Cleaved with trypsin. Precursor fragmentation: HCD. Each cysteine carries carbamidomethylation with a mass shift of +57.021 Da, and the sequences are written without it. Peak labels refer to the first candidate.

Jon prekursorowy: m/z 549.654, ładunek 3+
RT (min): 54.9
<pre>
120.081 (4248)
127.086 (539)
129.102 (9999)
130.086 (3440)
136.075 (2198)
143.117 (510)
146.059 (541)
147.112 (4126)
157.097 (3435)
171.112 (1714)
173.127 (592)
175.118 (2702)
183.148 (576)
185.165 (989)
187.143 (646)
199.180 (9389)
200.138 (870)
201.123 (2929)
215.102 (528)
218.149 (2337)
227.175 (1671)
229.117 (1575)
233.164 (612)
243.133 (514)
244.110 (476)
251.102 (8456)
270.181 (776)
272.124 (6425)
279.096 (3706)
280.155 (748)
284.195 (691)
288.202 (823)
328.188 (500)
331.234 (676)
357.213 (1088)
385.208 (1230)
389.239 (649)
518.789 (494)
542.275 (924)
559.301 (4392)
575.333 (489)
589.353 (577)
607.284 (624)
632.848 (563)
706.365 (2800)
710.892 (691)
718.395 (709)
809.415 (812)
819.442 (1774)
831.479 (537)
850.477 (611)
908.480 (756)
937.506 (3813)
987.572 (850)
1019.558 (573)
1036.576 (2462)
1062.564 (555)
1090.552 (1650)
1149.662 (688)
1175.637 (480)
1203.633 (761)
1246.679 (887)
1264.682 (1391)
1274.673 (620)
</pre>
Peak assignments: 129.102 y1-H2O, 199.180 a2, 272.124 internal-GVD, 120.081 imm. F, 147.112 y1, 937.506 y8, 130.086 y1-NH3, 201.123 y2-NH3, 1036.576 y9, 218.149 y2, 227.175 b2, 1264.682 y11, 385.208 internal-IGVD, 1246.679 y11-H2O, 200.138 y2-H2O, 270.181 internal-IGV, 710.892 y13++, 284.195 b3, 1149.662 y10, 331.234 y3, 850.477 y7, 1019.558 y9-NH3, 632.848 y11++, 328.188 internal-VDL, 518.789 y9++, 575.333 y10++
Plausible peptides:
1. IIGVDLVSSRFELAK - 99%
Mods: none
Calculated monoisotopic mass: 1645.9403 Da
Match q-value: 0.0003
Measured neutral mass: 1645.940 Da
Stretches of unproven order: S9-E12